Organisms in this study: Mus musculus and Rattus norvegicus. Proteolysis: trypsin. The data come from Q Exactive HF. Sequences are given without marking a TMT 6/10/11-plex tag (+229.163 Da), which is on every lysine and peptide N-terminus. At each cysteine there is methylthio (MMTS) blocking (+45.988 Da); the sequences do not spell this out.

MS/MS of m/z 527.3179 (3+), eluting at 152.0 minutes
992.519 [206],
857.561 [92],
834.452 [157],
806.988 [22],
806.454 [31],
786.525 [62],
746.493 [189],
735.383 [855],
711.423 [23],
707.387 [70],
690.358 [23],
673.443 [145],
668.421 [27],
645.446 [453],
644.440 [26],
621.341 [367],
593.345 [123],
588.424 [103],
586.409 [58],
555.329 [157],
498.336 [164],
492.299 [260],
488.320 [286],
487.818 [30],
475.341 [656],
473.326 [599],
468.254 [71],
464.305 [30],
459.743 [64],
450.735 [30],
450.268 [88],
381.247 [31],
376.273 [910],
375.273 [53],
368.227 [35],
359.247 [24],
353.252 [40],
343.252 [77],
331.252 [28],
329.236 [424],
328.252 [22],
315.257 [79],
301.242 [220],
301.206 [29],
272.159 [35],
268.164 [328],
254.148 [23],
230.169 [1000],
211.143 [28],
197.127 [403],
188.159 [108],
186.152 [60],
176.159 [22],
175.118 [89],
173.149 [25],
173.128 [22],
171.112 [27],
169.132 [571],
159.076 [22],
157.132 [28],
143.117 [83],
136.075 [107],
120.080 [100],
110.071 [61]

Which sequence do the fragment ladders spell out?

Precursor neutral mass is 1578.932 Da (m/z 527.3179, charge state 3+).

Starting from water plus a proton (19.018), the y series reads from the C-terminus:
y1 376.273: +357.255 = K(+229.16)
y2 475.341: +99.068 = V
y3 588.424: +113.083 = L/I
y4 645.446: +57.022 = G
y5 746.493: +101.047 = T
End of the y ladder to MH+: 833.45 = a stretch of undetermined residues

The b ladder begins at 1.007 (a proton) and is read from the N-terminus:
b1 329.236: +328.229 = V with the terminal +229.16
b2 492.299: +163.063 = Y
b3 621.341: +129.042 = E
b4 735.383: +114.042 = N
b5 834.452: +99.069 = V
b7 992.519: +158.067 = a gap that fits A + S, or G + T (order open)
From the last b ion to the whole peptide (MH+ - H2O): 569.41 = a stretch of undetermined residues

The spectrum is assigned to VYENVTGLVK, calculated mass 1578.939 Da. The masses do not tell L from I, so that choice is not read from the ladders.

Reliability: 99%
Fragment matches:
mz,ion
376.27,y1
475.34,y2
588.42,y3
645.45,y4
746.49,y5
329.24,b1
492.30,b2
621.34,b3
735.38,b4
834.45,b5
992.52,b7
359.25,y1-17
301.24,a1
464.31,a2
593.35,a3
707.39,a4
806.45,a5
143.12,GL-28 internal
159.08,TG internal
171.11,GL internal
254.15,TGL-18 internal
272.16,TGL internal
136.08,Y immonium
230.17,tag ion